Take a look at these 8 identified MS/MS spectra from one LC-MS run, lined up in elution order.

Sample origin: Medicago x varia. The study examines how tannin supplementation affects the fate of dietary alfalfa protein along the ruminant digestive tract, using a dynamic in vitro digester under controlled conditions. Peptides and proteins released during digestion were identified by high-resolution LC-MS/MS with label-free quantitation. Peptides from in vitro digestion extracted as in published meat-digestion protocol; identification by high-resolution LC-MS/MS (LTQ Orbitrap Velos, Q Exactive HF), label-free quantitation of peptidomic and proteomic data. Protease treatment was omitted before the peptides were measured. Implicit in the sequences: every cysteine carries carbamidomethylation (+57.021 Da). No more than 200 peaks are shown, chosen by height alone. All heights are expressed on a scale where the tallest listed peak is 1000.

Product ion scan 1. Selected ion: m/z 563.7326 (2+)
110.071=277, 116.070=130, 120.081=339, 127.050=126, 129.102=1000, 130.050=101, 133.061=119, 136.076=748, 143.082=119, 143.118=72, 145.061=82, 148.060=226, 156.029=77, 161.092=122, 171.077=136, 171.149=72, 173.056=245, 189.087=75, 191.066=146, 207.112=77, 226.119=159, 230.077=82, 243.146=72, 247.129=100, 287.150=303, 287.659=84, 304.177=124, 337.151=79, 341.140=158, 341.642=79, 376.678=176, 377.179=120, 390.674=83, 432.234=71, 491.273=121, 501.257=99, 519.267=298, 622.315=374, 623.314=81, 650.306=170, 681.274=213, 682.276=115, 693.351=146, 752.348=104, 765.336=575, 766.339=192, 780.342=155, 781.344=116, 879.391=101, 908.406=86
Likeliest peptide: FRAGSMDNGDG
Certainty: confident, 99%
Mass error: -0.2 ppm
Measured neutral mass: 1125.451 Da
Annotated peaks: 191.07 = y(2), 304.18 = b(2), 432.23 = b(4), 519.27 = b(5), 650.31 = b(6), 765.34 = b(7), 173.06 = y(2)-18, 230.08 = y(3)-18, 287.15 = b(2)-17, 501.26 = b(5)-18, 491.27 = a(5), 622.32 = a(6), 120.08 = Imm-F, 623.31 = a(6)+i, 766.34 = b(7)+i

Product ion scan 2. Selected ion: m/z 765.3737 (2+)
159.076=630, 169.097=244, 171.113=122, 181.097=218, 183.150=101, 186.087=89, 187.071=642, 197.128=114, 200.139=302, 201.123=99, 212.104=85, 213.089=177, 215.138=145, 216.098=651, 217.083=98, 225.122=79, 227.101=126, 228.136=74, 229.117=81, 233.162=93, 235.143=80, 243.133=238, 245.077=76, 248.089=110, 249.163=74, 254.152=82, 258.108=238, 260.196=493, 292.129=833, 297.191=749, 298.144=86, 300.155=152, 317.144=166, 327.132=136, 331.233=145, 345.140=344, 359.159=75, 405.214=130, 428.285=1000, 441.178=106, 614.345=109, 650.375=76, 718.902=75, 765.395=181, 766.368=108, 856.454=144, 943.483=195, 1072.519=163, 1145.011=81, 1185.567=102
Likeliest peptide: SAGELESGNAGEPAKL
Certainty: confident, 99%
Mass error: -2.7 ppm
Measured neutral mass: 1528.733 Da
Annotated peaks: 260.20 = y(2), 331.23 = y(3), 428.29 = y(4), 614.35 = y(6), 856.45 = y(9), 943.48 = y(10), 1072.52 = y(11), 159.08 = b(2), 216.10 = b(3), 345.14 = b(4), 327.13 = b(4)-18, 317.14 = a(4), 258.11 = internal-AGE, 297.19 = internal-PAK, 300.16 = internal-GEL

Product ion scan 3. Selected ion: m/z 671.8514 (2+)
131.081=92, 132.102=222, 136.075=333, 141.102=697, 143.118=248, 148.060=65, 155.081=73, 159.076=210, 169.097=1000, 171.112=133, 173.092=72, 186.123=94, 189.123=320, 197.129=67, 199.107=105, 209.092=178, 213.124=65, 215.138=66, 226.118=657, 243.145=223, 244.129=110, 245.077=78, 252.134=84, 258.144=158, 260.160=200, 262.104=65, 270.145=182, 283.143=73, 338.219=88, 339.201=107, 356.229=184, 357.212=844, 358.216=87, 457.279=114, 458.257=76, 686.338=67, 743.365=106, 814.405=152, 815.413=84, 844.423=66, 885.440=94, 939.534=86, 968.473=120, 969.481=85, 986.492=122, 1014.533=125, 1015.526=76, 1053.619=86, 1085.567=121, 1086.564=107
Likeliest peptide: NKLTNDGAATPAGL
Certainty: confident, 99%
Mass error: -0.4 ppm
Measured neutral mass: 1341.688 Da
Annotated peaks: 132.10 = y(1), 189.12 = y(2), 260.16 = y(3), 357.21 = y(4), 458.26 = y(5), 243.15 = b(2), 356.23 = b(3), 457.28 = b(4), 686.34 = b(6), 743.37 = b(7), 814.41 = b(8), 885.44 = b(9), 986.49 = b(10), 171.11 = y(2)-18, 226.12 = b(2)-17, 338.22 = b(3)-18, 339.20 = b(3)-17, 968.47 = b(10)-18, 141.10 = internal-PA-28, 155.08 = internal-AT-18, 169.10 = internal-PA, 173.09 = internal-AT, 197.13 = internal-LT-18, 199.11 = internal-TP, 215.14 = internal-LT, 244.13 = internal-AAT, 252.13 = internal-ATP-18, 270.15 = internal-ATP, 358.22 = y(4)+i, 815.41 = b(8)+i, 969.48 = b(10)-18+i

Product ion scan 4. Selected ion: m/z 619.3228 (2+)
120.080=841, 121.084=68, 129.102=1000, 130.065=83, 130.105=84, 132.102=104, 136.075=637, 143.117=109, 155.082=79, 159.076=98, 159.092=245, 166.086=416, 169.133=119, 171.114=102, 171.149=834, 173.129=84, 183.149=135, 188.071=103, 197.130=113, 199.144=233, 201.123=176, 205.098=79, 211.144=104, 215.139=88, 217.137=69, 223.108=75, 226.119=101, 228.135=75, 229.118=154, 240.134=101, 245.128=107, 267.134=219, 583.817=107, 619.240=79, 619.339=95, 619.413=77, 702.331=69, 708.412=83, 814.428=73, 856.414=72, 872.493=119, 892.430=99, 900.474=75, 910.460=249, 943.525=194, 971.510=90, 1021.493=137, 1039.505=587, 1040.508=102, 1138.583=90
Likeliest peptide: VVESDRTLATF
Certainty: confident, 99%
Mass error: -3.2 ppm
Measured neutral mass: 1236.631 Da
Annotated peaks: 166.09 = y(1), 267.13 = y(2), 708.41 = y(6), 910.46 = y(8), 1039.51 = y(9), 1138.58 = y(10), 199.14 = b(2), 900.47 = b(8), 971.51 = b(9), 1021.49 = y(9)-18, 171.15 = a(2), 943.53 = a(9), 197.13 = internal-TL-18, 201.12 = internal-VE-28, 215.14 = internal-TL, 229.12 = internal-VE, 120.08 = Imm-F, 121.08 = Imm-F+i, 1040.51 = y(9)+i

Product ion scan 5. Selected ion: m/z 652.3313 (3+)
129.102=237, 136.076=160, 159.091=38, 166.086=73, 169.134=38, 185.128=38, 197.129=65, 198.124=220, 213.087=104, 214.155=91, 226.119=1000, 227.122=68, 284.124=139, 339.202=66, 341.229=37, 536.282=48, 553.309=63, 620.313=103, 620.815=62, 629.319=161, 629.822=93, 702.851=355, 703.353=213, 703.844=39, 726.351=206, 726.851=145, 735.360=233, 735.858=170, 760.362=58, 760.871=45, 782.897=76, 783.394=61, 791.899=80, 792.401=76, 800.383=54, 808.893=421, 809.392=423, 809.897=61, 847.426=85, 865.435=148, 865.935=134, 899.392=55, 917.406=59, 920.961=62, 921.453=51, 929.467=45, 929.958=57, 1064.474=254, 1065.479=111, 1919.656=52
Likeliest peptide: PQIPDALRPQSNRGSGDF
Certainty: fairly confident, 90%
Mass error: +3.3 ppm
Measured neutral mass: 1953.972 Da
Annotated peaks: 166.09 = y(1), 1064.47 = y(10), 702.85 = y(13)(2+), 760.36 = y(14)(2+), 808.89 = y(15)(2+), 865.44 = y(16)(2+), 929.47 = y(17)(2+), 226.12 = b(2), 339.20 = b(3), 800.38 = y(15)-17(2+), 920.96 = y(17)-17(2+), 198.12 = a(2), 185.13 = internal-AL, 213.09 = internal-PD, 284.12 = internal-PDA, 341.23 = internal-ALR, 553.31 = internal-PDALR, 227.12 = b(2)+i, 703.35 = y(13)(2+)+i, 809.39 = y(15)(2+)+i, 809.90 = y(15)(2+)+2i, 865.94 = y(16)(2+)+i, 1065.48 = y(10)+i

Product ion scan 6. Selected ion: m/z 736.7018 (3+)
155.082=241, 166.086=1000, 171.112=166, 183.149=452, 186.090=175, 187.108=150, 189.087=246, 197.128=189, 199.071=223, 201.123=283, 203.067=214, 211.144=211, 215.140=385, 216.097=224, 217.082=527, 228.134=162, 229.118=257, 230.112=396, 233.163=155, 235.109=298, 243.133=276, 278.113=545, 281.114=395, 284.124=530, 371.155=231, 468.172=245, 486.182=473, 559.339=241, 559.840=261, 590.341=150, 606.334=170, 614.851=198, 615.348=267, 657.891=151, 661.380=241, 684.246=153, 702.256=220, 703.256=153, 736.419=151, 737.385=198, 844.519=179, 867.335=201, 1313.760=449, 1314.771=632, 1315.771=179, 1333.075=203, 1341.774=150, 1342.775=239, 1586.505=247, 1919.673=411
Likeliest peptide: FTRGKAPITQQLPGESDTDF
Certainty: fairly confident, 90%
Mass error: -1.0 ppm
Measured neutral mass: 2207.084 Da
Annotated peaks: 166.09 = y(1), 281.11 = y(2), 867.34 = y(8), 590.34 = b(5), 661.38 = b(6), 614.85 = b(11)(2+), 1341.77 = b(12), 606.33 = b(11)-17(2+), 615.35 = b(11)(2+)+i, 1342.78 = b(12)+i

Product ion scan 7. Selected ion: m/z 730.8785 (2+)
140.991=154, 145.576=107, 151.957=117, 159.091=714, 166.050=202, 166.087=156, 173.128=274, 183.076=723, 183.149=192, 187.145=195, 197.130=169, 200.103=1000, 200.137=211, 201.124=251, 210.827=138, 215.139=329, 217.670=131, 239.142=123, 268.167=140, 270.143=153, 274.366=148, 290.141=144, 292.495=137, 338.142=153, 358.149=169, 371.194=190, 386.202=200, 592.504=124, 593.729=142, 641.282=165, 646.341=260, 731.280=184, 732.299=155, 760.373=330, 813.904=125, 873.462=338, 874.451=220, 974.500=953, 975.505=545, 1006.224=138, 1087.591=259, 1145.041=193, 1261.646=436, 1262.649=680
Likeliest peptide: AQSSITINGWLRD
Certainty: confident, 99%
Mass error: +0.3 ppm
Measured neutral mass: 1459.742 Da
Annotated peaks: 290.14 = y(2), 646.34 = y(5), 760.37 = y(6), 873.46 = y(7), 974.50 = y(8), 1087.59 = y(9), 1261.65 = y(11), 200.10 = b(2), 386.20 = y(3)-17, 183.08 = b(2)-17, 173.13 = internal-SI-28, 187.15 = internal-IT-28, 197.13 = internal-IT-18, 201.12 = internal-SI, 215.14 = internal-IT, 358.15 = internal-NGW, 159.09 = Imm-W, 975.51 = y(8)+i

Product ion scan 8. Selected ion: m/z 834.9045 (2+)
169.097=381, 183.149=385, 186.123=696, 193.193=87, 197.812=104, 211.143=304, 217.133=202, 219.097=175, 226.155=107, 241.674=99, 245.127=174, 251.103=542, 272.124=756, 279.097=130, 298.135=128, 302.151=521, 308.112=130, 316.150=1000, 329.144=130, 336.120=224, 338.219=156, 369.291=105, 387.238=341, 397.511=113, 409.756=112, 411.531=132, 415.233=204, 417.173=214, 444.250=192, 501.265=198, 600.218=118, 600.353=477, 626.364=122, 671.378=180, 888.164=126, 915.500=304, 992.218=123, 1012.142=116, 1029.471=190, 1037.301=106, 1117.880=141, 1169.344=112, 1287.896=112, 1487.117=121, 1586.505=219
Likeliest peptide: VGDYGFDPFGLGKPAE
Certainty: fairly confident, 90%
Mass error: +6.8 ppm
Measured neutral mass: 1667.794 Da
Annotated peaks: 219.10 = y(2), 316.15 = y(3), 444.25 = y(4), 501.27 = y(5), 671.38 = y(7), 915.50 = y(9), 272.12 = b(3), 298.14 = y(3)-18, 417.17 = b(4)-18, 302.15 = internal-PFG, 336.12 = internal-GDY, 415.23 = internal-PFGL, 600.35 = internal-PFGLGK